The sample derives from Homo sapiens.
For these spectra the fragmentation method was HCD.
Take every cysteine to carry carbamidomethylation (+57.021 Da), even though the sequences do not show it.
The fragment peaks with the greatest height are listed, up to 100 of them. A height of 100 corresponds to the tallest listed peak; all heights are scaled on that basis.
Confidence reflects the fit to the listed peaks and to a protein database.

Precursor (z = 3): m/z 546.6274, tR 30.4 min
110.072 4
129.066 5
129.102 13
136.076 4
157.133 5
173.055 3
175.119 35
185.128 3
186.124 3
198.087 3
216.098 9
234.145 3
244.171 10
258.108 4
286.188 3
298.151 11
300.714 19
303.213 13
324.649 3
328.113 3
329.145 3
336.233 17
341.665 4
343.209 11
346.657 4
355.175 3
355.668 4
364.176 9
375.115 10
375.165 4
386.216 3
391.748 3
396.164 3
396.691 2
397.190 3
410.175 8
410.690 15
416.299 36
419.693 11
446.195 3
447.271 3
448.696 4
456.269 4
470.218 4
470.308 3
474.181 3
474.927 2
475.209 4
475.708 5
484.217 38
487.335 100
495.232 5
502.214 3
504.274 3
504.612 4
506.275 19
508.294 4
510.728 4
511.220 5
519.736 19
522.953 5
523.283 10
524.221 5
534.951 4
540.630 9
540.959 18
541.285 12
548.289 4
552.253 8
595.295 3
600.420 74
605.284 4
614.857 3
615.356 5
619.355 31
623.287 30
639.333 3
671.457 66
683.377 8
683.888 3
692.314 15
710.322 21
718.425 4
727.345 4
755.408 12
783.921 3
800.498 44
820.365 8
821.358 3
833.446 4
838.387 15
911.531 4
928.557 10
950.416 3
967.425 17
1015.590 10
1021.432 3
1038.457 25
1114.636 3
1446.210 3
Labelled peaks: 175.119 y1 +R, 303.213 y2 +K, 416.299 y3 +I, 487.335 y4 +A, 244.171 y4(2+), 600.420 y5 +L, 300.714 y5(2+), 671.457 y6 +A, 336.233 y6(2+), 800.498 y7 +E, 928.557 y8 +Q, 1015.590 y9 +S, 508.294 y9(2+), 614.857 y11(2+) +NV, 683.377 y12(2+) +H, 755.408 y14(2+) +SG, 783.921 y15(2+) +G, 522.953 y15(3+), 129.066 b2 +AG, 216.098 b3 +S, 410.175 b5 +GH, 524.221 b6 +N, 623.287 b7 +V, 710.322 b8 +S, 355.668 b8(2+), 838.387 b9 +Q, 419.693 b9(2+), 967.425 b10 +E, 484.217 b10(2+), 1038.457 b11 +A, 519.736 b11(2+), 286.188 y2-17, 470.308 y4-17, 391.748 y7-18(2+), 911.531 y8-17, 456.269 y8-17(2+), 198.087 b3-18, 605.284 b7-18, 692.314 b8-18, 346.657 b8-18(2+), 820.365 b9-18, 821.358 b9-17, 410.690 b9-18(2+), 475.209 b10-18(2+), 475.708 b10-17(2+), 1021.432 b11-17, 510.728 b11-18(2+), 511.220 b11-17(2+), 595.295 a7, 540.630 prec-18(3+), 540.959 prec-17(3+), 157.133 AL-28 internal, 185.128 AL internal, 258.108 QE internal, 329.145 QEA internal, 396.164 SGHN internal, 110.072 Imm-H, 615.356 y11(2+) iso1
Suggested sequence: AGSGHNVSQEALAIKR
Probability: 99%
Mods: none | Molecular formula: C68H116N24O23 | Calculated monoisotopic mass: 1636.8645 Da | Error: -2.5 ppm | Bond coverage: 15 of 15 | Protein: CMP-N-acetylneuraminate-beta-galactosamide-alpha-2,3-sialyltransferase 4 (ST3GAL4, Q11206) | Protein's organism: Homo sapiens | Measured neutral mass: 1636.860 Da | Stretches of unproven order: none